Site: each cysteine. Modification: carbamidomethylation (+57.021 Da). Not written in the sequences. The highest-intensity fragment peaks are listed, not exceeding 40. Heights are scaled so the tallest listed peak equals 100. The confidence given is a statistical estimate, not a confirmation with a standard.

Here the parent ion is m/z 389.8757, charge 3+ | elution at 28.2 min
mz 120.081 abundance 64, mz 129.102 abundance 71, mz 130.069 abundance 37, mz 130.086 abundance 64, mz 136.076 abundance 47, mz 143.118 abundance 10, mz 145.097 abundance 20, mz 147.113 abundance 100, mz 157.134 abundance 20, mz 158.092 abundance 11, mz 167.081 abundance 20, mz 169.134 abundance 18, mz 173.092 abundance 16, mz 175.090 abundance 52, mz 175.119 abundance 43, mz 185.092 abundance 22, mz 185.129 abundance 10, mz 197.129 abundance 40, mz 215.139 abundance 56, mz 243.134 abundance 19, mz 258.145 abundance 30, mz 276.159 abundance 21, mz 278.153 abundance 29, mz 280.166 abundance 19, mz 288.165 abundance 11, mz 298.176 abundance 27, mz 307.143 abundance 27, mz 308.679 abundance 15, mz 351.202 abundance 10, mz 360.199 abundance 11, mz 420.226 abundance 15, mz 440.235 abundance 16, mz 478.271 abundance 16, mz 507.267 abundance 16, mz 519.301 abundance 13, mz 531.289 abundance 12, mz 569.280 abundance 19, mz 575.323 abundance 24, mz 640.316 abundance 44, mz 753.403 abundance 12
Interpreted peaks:
mz,ion
158.09,y1-NH3
175.12,y1
215.14,a2
243.13,b2
440.24,y3
569.28,y4
640.32,y5
753.40,y6
Rank 1: ELTALAEQHR, high, 99%
Mods: none | Molecular formula: C49H82N16O17 | Monoisotopic mass: 1166.6044 Da | Precursor mass error: +0.8 ppm | Matched intensity: 20% | Bonds covered: 6 of 9 | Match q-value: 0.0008 | From protein: Golgin subfamily A member 4 (Golga4, Q91VW5) | Position in protein: 624-633 | Stretches of unproven order: E1-L2, T3-A4, Q8-H9

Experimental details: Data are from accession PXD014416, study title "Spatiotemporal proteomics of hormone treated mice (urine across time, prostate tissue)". Material from Mus musculus was analysed. Sample details: material: prostate; treatment: untreated; time: 8 weeks. The protein sample was treated with trypsin for digestion. Fragmentation: HCD; instrument: Q Exactive.